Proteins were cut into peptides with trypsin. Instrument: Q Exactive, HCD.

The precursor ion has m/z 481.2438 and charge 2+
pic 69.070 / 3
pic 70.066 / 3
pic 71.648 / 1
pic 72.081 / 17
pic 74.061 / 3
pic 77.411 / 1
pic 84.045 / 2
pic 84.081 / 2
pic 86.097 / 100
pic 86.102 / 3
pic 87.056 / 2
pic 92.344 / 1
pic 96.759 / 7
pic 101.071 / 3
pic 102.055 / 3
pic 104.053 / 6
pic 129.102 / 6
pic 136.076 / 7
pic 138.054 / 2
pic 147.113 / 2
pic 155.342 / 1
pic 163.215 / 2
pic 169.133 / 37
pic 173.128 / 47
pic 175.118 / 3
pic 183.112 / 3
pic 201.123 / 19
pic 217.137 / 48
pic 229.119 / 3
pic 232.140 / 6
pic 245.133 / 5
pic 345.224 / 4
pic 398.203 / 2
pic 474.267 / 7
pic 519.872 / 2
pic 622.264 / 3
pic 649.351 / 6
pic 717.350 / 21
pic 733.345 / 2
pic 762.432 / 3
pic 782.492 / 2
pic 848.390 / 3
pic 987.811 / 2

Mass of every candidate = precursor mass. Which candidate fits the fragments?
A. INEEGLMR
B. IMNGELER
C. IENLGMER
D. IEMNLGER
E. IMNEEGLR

E, namely IMNEEGLR.

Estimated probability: 95%
Interpreted peaks: 86.10: immonium L/I | 217.14: a2 | 717.35: y6 | 474.27: y4 | 104.05: immonium M | 245.13: b2 | 345.22: y3 | 175.12: y1 | 102.06: immonium E | 848.39: y7 | 84.05: immonium E-H2O | 87.06: immonium N